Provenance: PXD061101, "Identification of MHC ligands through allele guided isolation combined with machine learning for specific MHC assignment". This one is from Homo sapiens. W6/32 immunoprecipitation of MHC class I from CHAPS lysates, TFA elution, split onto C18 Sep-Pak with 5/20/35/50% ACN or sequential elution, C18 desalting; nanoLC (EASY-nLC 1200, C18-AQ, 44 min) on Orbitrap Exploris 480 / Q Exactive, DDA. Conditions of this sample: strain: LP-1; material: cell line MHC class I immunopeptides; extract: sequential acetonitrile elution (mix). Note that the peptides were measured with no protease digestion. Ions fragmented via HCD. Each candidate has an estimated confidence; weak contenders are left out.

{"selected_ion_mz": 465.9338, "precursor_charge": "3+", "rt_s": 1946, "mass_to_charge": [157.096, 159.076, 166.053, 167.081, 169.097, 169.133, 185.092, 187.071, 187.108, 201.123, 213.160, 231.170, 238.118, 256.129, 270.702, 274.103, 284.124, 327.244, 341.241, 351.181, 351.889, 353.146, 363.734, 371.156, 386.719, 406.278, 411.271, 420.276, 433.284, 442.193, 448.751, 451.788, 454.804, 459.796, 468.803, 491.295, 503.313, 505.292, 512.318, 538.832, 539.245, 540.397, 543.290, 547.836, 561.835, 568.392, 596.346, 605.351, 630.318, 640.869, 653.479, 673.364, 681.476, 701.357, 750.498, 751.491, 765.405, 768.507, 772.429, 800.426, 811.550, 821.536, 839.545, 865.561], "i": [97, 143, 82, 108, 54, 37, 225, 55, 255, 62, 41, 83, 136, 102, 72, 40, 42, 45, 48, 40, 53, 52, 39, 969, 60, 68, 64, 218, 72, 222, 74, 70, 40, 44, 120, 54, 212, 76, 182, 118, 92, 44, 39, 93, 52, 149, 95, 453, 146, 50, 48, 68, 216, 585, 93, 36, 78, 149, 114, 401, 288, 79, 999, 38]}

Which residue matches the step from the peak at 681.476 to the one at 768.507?
The step is 87.031; serine (S) has residue mass 87.032 and matches it.

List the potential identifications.
AKRVIISAPSADAP
Confidence: 0.90

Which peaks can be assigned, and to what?
157.10 = internal PS-CO, 159.08 = internal SA, 167.08 = internal PS-H2O, 169.10 = y2-H2O, 185.09 = internal PS, 187.07 = internal AD, 187.11 = y2, 201.12 = internal IS, 213.16 = internal VI, 238.12 = internal SAP-H2O, 256.13 = internal SAP, 274.10 = internal SAD, 284.12 = y3-H2O, 341.24 = b6++, 371.16 = internal PSAD, 411.27 = b8-H2O++, 420.28 = b8++, 442.19 = y5-H2O, 459.80 = b9-H2O++, 468.80 = b9++, 503.31 = b10-H2O++, 512.32 = b10++, 538.83 = b11-H2O++, 539.25 = y6-H2O, 540.40 = a5, 547.84 = b11++, 568.39 = b5, 596.35 = b12-H2O++, 605.35 = b12++, 640.87 = b13++, 653.48 = a6, 681.48 = b6, 750.50 = b7-H2O, 768.51 = b7, 811.55 = a8, 821.54 = b8-H2O, 839.55 = b8

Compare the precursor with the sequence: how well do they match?
Using the theoretical m/z of 465.9367, one obtains an error of -6.1 ppm.

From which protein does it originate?
Glyceraldehyde-3-phosphate dehydrogenase (GAPDH, P04406), residues 116 to 129.

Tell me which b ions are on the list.
b5, b6, b7, b8, b9, b10, b11, b12 and b13.

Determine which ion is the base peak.
The m/z 839.545 peak is b8, meaning the first 8 residues (AKRVIISA), charge 1+.